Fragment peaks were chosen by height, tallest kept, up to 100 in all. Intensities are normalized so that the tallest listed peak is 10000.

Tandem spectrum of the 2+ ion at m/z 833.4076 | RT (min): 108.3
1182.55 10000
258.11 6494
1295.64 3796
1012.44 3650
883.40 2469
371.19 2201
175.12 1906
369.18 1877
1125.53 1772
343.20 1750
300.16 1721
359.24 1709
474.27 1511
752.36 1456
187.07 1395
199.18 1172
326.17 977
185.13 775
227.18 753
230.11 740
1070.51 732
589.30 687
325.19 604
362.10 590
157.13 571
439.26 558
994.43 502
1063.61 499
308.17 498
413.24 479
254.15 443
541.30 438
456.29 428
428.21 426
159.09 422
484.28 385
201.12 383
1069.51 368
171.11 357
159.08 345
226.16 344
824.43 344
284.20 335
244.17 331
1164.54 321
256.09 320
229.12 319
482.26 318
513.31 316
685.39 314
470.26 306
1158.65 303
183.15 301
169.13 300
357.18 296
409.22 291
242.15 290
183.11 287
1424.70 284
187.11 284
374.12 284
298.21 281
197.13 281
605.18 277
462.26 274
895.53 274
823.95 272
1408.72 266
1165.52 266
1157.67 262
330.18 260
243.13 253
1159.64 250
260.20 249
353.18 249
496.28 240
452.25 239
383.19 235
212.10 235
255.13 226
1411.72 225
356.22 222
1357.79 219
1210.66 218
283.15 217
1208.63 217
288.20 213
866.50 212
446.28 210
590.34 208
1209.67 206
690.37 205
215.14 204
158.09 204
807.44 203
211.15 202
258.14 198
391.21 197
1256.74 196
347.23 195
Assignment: ADALLGLEMYDDAIR - probable
Elemental formula: C72H116N18O25S | Calculated monoisotopic mass: 1664.8080 Da | Mass error: -4.4 ppm | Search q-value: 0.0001 | Precursor neutral mass: 1664.801 Da
What each peak is: 1182.55 = y10 | 258.11 = b3 | 1295.64 = y11 | 1012.44 = y8 | 883.40 = y7 | 371.19 = b4 | 175.12 = y1 | 1125.53 = y9 | 343.20 = a4 | 300.16 = int. DAL | 359.24 = y3 | 474.27 = y4 | 752.36 = y6 | 187.07 = b2 | 199.18 = int. LL-28 | 185.13 = int. AL | 227.18 = int. LL | 230.11 = a3 | 589.30 = y5 | 157.13 = int. AL-28 | 994.43 = y8-18 | 413.24 = int. DALL | 541.30 = b6 | 484.28 = b5 | 159.08 = a2 | 284.20 = int. LLG | 1164.54 = y10-18 | 513.31 = a6 | 298.21 = int. ALL | 1408.72 = y12 | 1165.52 = y10-17 | 243.13 = int. LE | 353.18 = b4-18 | 288.20 = y2 | 215.14 = int. LE-28 | 158.09 = y1-17
Likely interfering peptide: VAHTVADIIATAELLK, charge 2, m/z 832.98; its peaks: 171.11 = b2 | 260.20 = y2 | 308.17 = b3 | 409.22 = b4 | 807.44 = b8 | 1256.74 = y12 | 1357.79 = y13

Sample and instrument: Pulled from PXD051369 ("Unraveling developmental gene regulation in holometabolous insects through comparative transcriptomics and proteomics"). Taxonomy: Bombyx mori. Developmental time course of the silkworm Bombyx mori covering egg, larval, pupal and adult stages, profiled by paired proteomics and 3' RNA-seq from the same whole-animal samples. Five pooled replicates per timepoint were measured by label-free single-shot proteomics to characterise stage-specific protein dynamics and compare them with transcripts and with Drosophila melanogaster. Sample details: material: whole animal; time: pupa, day 3 post-pupation; stage: pupa. Digestion was done with trypsin. Instrument: Orbitrap Exploris 480, HCD.